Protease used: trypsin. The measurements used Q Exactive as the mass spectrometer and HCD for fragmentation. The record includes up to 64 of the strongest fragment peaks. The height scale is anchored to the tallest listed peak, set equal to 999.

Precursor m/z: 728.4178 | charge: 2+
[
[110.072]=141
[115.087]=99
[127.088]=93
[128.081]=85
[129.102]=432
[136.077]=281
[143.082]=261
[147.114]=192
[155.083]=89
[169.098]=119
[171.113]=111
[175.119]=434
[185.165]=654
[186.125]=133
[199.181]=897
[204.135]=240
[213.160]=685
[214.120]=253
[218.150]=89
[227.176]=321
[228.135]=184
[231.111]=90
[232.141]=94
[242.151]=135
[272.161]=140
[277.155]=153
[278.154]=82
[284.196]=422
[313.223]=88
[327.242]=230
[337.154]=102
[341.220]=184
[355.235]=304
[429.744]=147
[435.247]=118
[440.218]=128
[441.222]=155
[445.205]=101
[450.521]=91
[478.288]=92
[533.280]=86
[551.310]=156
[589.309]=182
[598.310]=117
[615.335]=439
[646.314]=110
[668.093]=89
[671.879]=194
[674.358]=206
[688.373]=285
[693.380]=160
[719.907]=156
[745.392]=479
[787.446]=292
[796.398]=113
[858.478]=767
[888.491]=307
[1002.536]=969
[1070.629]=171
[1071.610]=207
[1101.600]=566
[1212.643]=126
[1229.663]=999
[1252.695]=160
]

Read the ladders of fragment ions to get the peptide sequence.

Precursor m/z 728.4178, charge 2+, neutral mass 1454.821 Da.

y ions: C-terminus first, starting mass water plus a proton (19.018):
y1 147.114: +128.096 = K
y2 204.135: +57.021 = G
y(n) 589.309: +385.174 = a gap, not read here
y(n) 688.373: +99.064 = V
y(n) 787.446: +99.073 = V
y(n) 888.491: +101.045 = T
y(n) 1002.536: +114.045 = N
y(n) 1101.600: +99.064 = V
y(n) 1229.663: +128.063 = a gap consistent with Q, or A + G
Going from the last y ion to the whole peptide (MH+): 226.17 = maybe L/I + L/I

Here is the b series, read from the N-terminus and starting from a proton (1.007):
b2 227.176: +226.169 = maybe L/I + L/I
b3 284.196: +57.020 = G
b4 355.235: +71.039 = A
b(n) 1252.695: +897.460 = a gap, not read here
From the final b ion to the full peptide (MH+, water subtracted): 185.12 = a gap consistent with G + K

That gives [gap 226.169]GAVNTVV[gap 385.174]GK; these steps do not settle the rest.

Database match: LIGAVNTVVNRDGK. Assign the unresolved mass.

226.169 = LI (calculated 226.168)
385.174 = NRD (calculated 385.171)
Whole peptide: calculated 1454.821 Da, measured 1454.821.

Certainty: 99%
Fragment matches:
129.102	y(1)-H2O
147.114	y(1)
171.113	internal IG
186.125	y(2)-H2O
199.181	a(2)
204.135	y(2)
214.120	internal VN
227.176	b(2)
228.135	internal GAV
242.151	internal IGA
284.196	b(3)
327.242	a(4)
341.220	internal IGAV
355.235	b(4)
551.310	y(10)++
589.309	y(5)
615.335	y(12)++
671.879	y(13)++
688.373	y(6)
719.907	precursor-NH3++
787.446	y(7)
888.491	y(8)
1002.536	y(9)
1101.600	y(10)
1212.643	y(12)-NH3
1229.663	y(12)
1252.695	b(12)